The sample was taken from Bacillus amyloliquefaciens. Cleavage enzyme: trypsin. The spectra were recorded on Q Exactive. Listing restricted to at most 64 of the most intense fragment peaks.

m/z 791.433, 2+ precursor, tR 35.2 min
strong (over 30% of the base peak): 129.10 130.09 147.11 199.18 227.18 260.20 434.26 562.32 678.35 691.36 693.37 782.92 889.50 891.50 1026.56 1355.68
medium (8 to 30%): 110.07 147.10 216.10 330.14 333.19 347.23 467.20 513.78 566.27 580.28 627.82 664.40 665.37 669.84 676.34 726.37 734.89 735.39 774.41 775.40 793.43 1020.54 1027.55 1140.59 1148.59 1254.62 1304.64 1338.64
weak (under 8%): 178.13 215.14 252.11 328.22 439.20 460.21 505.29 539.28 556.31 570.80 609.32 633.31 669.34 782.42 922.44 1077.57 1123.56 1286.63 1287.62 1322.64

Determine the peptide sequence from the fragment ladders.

The precursor ion (m/z 791.433, charge 2+) has a neutral mass of 1580.851 Da.

y fragments, read from the C-terminus, starting with one water and one proton (19.018):
y1 147.11: +128.09 = K
y2 260.20: +113.09 = L/I
y3 347.23: +87.03 = S
y4 434.26: +87.03 = S
y5 505.29: +71.03 = A
y6 562.32: +57.03 = G
y7 691.36: +129.04 = E
y9 889.50: +198.14 = possibly V + V
y10 1026.56: +137.06 = H
y11 1140.59: +114.03 = N
y12 1254.62: +114.03 = N
y13 1355.68: +101.06 = T
The gap from the last y ion to the whole peptide (MH+) is 226.18, which corresponds to possibly L/I + L/I

From a start of one proton (1.007), the b ions read from the N-terminal end:
b2 227.18: +226.17 = possibly L/I + L/I
b3 328.22: +101.04 = T
b5 556.31: +228.09 = a gap (could be M + P, or N + N, in either order)
b6 693.37: +137.06 = H
b8 891.50: +198.13 = possibly V + V
b9 1020.54: +129.04 = E
b10 1077.57: +57.03 = G
b11 1148.59: +71.02 = A

Putting the steps together: [226.17]TNNH[198.13]EGASSLK. This is not a full sequence. L stands for leucine or isoleucine, which have the same mass.

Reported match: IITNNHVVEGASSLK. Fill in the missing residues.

226.17 Da is II, whose residues add up to 226.168.
198.13 Da is VV, whose residues add up to 198.137.
Total: 1580.852 Da calculated, 1580.851 Da from the precursor.

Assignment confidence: 0.99
Assigned peaks: 110.07 -> immonium H, 129.10 -> y1-H2O, 130.09 -> y1-NH3, 147.11 -> y1, 199.18 -> a2, 215.14 -> int(IT), 216.10 -> int(TN), 227.18 -> b2, 252.11 -> int(NH), 260.20 -> y2, 328.22 -> b3, 330.14 -> int(TNN), 347.23 -> y3, 434.26 -> y4, 467.20 -> int(TNNH), 505.29 -> y5, 513.78 -> y10++, 539.28 -> b10++, 556.31 -> b5, 562.32 -> y6, 570.80 -> y11++, 609.32 -> b12-H2O++, 627.82 -> y12++, 665.37 -> a6, 669.34 -> y13-H2O++, 669.84 -> y13-NH3++, 676.34 -> b6-NH3, 678.35 -> y13++, 691.36 -> y7, 693.37 -> b6, 726.37 -> y14-NH3++, 734.89 -> y14++, 735.39 -> y14++ 13C, 774.41 -> b7-H2O, 775.40 -> b7-NH3, 782.42 -> parent-H2O++, 782.92 -> parent-NH3++, 889.50 -> y9, 891.50 -> b8, 1020.54 -> b9, 1026.56 -> y10, 1077.57 -> b10, 1123.56 -> y11-NH3, 1140.59 -> y11, 1148.59 -> b11, 1254.62 -> y12, 1304.64 -> b13-H2O, 1338.64 -> y13-NH3, 1355.68 -> y13